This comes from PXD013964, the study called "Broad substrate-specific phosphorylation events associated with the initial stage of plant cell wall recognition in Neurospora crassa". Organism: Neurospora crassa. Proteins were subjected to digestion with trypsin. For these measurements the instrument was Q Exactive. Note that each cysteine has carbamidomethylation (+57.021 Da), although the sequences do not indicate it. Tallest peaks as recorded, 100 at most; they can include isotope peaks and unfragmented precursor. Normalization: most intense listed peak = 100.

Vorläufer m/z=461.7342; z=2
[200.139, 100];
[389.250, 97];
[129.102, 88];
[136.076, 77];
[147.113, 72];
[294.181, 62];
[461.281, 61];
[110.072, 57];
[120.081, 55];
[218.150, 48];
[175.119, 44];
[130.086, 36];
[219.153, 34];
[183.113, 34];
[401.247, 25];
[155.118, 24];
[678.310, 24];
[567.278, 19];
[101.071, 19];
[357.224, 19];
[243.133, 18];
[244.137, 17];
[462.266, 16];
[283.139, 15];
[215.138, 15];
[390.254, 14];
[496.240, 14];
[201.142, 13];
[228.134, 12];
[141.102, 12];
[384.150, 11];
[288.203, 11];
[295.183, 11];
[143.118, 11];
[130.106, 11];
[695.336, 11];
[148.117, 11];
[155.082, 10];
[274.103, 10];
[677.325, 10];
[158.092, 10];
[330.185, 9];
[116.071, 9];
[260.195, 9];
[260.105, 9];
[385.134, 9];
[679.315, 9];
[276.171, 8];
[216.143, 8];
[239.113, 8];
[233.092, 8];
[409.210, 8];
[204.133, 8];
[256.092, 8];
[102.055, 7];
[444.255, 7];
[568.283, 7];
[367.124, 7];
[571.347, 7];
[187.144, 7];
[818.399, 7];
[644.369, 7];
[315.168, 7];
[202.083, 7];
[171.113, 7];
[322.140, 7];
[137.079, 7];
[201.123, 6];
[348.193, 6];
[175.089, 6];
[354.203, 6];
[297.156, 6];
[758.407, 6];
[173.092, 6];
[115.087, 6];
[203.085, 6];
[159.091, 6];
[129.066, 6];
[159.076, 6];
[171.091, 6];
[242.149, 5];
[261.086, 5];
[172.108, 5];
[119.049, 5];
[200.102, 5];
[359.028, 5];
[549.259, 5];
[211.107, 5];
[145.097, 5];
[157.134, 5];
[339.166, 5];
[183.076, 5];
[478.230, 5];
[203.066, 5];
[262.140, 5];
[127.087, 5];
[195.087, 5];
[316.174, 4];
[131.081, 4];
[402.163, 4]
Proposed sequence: NLQASDFK (prob. 0.99)
Calculated monoisotopic mass: 921.4556 Da
Precursor error: -1.9 ppm
Bond coverage: 6 of 7
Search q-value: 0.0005
Taxon: Neurospora crassa
Stretches of unproven order: N1-L2
Ions assigned: 147.113 y1; 294.181 y2; 409.210 y3; 496.240 y4; 567.278 y5; 695.336 y6; 228.134 b2; 129.102 y1-18; 130.086 y1-17; 276.171 y2-18; 478.230 y4-18; 677.325 y6-18; 678.310 y6-17; 211.107 b2-17; 339.166 b3-17; 200.139 a2; 256.092 ASD-18 internal; 274.103 ASD internal; 402.163 QASD internal; 101.071 immonium Q; 120.081 immonium F; 130.106 y1-18 13C; 148.117 y1 13C; 201.142 a2 13C; 295.183 y2 13C; 568.283 y5 13C; 679.315 y6-17 13C